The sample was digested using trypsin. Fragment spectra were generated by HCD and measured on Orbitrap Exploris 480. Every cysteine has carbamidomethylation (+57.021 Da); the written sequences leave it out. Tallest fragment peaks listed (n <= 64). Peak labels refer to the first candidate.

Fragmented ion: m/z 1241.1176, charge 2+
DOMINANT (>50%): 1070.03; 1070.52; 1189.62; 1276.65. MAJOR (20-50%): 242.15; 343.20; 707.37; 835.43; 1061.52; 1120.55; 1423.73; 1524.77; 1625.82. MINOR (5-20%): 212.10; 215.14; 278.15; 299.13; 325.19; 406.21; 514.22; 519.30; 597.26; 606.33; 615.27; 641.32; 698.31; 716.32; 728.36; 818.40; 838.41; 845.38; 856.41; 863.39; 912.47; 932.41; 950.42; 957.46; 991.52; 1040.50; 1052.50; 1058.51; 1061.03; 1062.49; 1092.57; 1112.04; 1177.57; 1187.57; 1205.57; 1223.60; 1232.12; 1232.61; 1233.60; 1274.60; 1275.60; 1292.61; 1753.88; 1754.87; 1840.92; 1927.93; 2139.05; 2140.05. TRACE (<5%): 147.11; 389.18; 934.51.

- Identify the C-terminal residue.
  K, that is, lysine.

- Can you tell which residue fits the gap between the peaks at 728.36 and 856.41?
  The interval measures 128.05 and matches glutamine (Q), residue mass 128.06.

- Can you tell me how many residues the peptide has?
  Residues: 24.

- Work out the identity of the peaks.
  147.11 [y1] | 278.15 [y2] | 406.21 [y3] | 519.30 [y4] | 606.33 [y5] | 707.37 [y6] | 835.43 [y7] | 991.52 [y9] | 1092.57 [y10] | 1189.62 [y11] | 1276.65 [y12] | 1423.73 [y13] | 1524.77 [y14] | 1625.82 [y15] | 1753.88 [y16] | 1840.92 [y17] | 1927.93 [y18] | 2139.05 [y20] | 1070.03 [y20^2+] | 1120.55 [y21^2+] | 242.15 [b3] | 343.20 [b4] | 641.32 [b7] | 728.36 [b8] | 856.41 [b9] | 957.46 [b10] | 1058.51 [b11] | 1205.57 [b12] | 1292.61 [b13] | 389.18 [y3-NH3] | 818.40 [y7-NH3] | 1061.52 [y20-NH3^2+] | 1112.04 [y21-NH3^2+] | 325.19 [b4-H2O] | 838.41 [b9-H2O] | 1040.50 [b11-H2O] | 1187.57 [b12-H2O] | 1274.60 [b13-H2O] | 1232.12 [precursor-H2O^2+] | 1232.61 [precursor-NH3^2+] | 212.10 [PN internal] | 215.14 [IT internal] | 299.13 [PNS internal] | 514.22 [PNSSQ internal] | 615.27 [PNSSQT internal] | 1275.60 [b13-H2O 13C] | 2140.05 [y20 13C]

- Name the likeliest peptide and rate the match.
  GAITPNSSQTTFSPTGVQTSLQMK
Match probability: 0.99
Close rivals: none

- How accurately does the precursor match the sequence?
  Theoretical m/z = 1241.1181, thus error = -0.4 ppm.

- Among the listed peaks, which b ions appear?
  b3, b4, b7, b8, b9, b10, b11, b12 and b13.

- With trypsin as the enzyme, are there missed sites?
  Zero.